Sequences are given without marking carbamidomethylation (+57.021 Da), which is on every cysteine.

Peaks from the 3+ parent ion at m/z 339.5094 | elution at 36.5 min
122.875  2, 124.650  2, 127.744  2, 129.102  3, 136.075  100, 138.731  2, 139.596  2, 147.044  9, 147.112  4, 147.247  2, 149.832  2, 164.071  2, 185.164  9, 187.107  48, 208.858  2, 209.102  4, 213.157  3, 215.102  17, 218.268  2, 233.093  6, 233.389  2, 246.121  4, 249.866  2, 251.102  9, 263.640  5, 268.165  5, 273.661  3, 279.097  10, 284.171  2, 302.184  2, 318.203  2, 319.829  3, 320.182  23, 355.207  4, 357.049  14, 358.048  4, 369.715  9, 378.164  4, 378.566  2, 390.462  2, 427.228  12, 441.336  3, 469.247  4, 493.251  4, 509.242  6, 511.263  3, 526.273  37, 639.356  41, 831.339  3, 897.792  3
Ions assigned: 147.112 -> y1; 284.171 -> y2; 355.207 -> y3; 469.247 -> y4; 526.273 -> y5; 263.640 -> y5^2; 639.356 -> y6; 320.182 -> y6^2; 369.715 -> y7^2; 427.228 -> y8^2; 279.097 -> b2; 378.164 -> b3; 129.102 -> y1-18; 509.242 -> y5-17; 251.102 -> a2; 185.164 -> int. VL-28; 187.107 -> int. DV-28; 209.102 -> int. AH; 213.157 -> int. VL; 215.102 -> int. DV; 136.075 -> immonium Y
Possible identities:
1. YDVLGNAHK: high
Modified residues: none
Elemental formula: C45H69N13O14
Theoretical neutral mass: 1015.5087 Da
Error: -2.3 ppm
Bond coverage: 8 of 8
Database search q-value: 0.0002
Protein: Pre-mRNA-processing protein 45 (prp45, Q09882)
Position in protein: 509-517
Protein's organism: Schizosaccharomyces pombe

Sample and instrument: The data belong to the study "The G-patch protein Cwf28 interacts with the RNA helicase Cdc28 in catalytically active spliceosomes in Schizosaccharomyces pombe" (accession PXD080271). Biological source: Schizosaccharomyces pombe. Experimental condition: strain: h- cwf28-TAP::KanMX4; genotype: Cwf28 C-terminally TAP-tagged; material: tandem affinity purification eluate from cells; treatment: bait: Cwf28-TAP; medium: YE + 5S, 32 °C; extract: tandem affinity purification, tryptic digest. Peptides were produced with trypsin as the protease. Instrument used: LTQ Orbitrap Elite. Fragmentation used: HCD.